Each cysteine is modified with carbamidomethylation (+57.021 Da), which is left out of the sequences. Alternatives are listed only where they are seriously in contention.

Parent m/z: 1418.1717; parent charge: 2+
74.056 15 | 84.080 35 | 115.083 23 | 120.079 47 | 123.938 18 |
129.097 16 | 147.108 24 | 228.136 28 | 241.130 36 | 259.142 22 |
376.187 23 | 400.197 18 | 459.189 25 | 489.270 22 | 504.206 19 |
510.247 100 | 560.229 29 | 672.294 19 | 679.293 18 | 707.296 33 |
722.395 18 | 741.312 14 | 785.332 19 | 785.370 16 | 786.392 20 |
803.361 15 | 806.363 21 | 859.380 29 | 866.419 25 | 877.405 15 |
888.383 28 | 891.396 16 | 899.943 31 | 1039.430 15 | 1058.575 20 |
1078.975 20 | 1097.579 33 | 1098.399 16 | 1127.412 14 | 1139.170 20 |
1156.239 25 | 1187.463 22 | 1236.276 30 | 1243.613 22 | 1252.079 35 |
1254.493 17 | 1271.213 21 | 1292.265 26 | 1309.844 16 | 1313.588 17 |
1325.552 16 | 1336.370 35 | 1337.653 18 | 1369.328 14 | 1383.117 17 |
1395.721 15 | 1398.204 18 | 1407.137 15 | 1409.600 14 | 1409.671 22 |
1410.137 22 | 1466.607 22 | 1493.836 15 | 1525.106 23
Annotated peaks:
- 84.08: imm. K-17
- 120.08: imm. F
- 259.14: a3
- 376.19: int(LDF)
- 459.19: b5
- 489.27: int(LLDF)
- 510.25: y4
- 560.23: b6
- 707.30: b7
- 722.40: y6
- 803.36: b8-17
- 859.38: b9-18
- 877.41: b9
- 1097.58: y9
- 1325.55: b13
- 1395.72: y12
- 1409.67: p-17^2
Best match: ATNGDTFLGGEDFDNALLDFLVSEFK, probability 90%
Formula: C128H187N29O44
Protein: Heat shock 70 kDa protein, mitochondrial (L484_014800, W9SKK5)
Neutral mass: 2834.329 Da

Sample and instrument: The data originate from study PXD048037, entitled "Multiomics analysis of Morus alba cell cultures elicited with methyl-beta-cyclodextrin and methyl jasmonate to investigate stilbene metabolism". The biological source of the sample is Morus alba. Conditions of this sample: material: suspension culture cells; extract: total protein, phenol extraction, tryptic digest. Proteins were digested with trypsin. MS2 spectra: CID, acquired on 6550 iFunnel Q-TOF LC/MS.